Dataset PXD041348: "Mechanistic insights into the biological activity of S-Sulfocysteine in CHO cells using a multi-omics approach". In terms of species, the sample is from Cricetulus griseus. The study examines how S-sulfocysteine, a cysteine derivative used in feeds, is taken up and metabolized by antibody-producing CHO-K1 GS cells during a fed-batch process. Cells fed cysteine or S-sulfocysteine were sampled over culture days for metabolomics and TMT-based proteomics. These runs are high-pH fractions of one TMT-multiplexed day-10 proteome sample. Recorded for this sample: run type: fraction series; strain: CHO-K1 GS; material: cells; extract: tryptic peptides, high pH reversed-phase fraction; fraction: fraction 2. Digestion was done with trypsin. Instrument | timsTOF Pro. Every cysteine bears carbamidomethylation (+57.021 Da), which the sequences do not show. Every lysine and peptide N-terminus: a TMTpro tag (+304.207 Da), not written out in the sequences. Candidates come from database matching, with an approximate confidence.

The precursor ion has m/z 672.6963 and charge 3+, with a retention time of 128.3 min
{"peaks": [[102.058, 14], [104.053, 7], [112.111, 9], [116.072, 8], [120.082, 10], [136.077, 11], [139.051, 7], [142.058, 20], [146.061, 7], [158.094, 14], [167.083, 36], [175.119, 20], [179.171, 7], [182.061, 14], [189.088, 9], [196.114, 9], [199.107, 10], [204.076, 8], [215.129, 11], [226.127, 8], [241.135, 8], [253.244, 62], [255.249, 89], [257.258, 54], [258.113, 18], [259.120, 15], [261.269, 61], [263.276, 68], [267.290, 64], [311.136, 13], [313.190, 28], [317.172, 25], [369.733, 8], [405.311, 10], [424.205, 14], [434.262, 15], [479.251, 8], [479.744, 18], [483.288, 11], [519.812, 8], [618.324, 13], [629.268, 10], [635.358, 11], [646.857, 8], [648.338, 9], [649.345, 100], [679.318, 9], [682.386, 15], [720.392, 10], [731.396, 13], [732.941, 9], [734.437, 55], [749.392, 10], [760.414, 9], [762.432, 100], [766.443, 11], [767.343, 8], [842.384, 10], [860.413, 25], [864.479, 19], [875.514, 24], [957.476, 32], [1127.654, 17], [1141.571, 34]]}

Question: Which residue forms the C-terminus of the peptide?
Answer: R = arginine.

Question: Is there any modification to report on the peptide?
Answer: No, none.

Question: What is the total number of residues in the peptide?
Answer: Peptide length = 15 residues.

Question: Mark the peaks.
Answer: 175.119: y1+ +R; 731.396: y5+; 860.413: y6+ +E; 957.476: y7+ +P; 479.251: y7++; 1141.571: y9+ +PS; 434.262: b1+ +E; 649.345: b4+ +SAG; 762.432: b5+ +L; 875.514: b6+ +I; 158.094: y1-NH3+; 734.437: a5+

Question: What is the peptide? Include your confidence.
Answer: ESAGLIPSPELQEWR
Estimated confidence: 99%

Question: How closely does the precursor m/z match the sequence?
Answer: A theoretical m/z of 672.6956 puts the error at +1.1 ppm.

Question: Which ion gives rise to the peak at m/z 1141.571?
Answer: The ion y9+ accounts for m/z 1141.571: the last 9 residues (PSPELQEWR), charge 1+.

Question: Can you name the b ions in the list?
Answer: b1, b4, b5 and b6.